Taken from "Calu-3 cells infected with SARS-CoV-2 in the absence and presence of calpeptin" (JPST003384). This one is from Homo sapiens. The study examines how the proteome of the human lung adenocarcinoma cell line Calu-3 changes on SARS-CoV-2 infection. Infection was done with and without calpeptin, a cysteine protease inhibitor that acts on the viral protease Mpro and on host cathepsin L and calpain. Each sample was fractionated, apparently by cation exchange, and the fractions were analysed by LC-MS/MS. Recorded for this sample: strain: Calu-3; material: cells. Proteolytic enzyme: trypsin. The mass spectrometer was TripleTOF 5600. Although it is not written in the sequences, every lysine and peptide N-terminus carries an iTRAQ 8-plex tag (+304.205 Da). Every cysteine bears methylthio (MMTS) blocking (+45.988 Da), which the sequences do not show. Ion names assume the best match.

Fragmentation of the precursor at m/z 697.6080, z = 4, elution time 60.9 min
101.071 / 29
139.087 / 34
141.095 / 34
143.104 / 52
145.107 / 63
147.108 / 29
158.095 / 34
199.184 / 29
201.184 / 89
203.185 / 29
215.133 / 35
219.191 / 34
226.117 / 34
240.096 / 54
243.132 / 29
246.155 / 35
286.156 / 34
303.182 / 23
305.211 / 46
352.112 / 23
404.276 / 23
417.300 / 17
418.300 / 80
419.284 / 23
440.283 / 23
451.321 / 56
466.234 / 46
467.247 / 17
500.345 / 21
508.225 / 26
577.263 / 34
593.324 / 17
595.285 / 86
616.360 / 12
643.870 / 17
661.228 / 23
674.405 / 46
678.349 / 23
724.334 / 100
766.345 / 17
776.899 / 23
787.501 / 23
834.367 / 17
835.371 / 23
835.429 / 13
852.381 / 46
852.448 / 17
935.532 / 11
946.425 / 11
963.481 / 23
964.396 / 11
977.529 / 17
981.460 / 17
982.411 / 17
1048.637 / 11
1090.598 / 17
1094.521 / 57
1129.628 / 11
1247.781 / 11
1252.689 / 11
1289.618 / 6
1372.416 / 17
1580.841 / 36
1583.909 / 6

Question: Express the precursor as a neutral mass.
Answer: Taking the proton mass 1.00728 off the m/z and then multiplying by 4 gives 2786.403 Da.

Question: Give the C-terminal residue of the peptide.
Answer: Arginine [R].

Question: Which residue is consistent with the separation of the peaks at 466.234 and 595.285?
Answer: Spacing 129.051 -> glutamate (E), residue mass 129.043.

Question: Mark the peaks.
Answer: 303.182 is y2 | 466.234 is y3 | 595.285 is y4 | 724.334 is y5 | 852.381 is y6 | 1094.521 is y8 | 418.300 is b1 | 674.405 is b3 | 787.501 is b4 | 1048.637 is b6 | 643.870 is b8(2+) | 1580.841 is b10 | 158.095 is y1-NH3 | 286.156 is y2-NH3 | 577.263 is y4-H2O | 834.367 is y6-H2O | 835.371 is y6-NH3 | 964.396 is y7-NH3 | 101.071 is Q immonium

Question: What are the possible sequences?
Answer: LQQLFNHTM[Oxidation]FILEQEEYQR
Certainty: 0.99

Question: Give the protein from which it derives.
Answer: Myosin-10 (MYH10, P35580), residues 483 to 501; number of other genes with the same peptide: 2.

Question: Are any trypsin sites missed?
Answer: None were missed.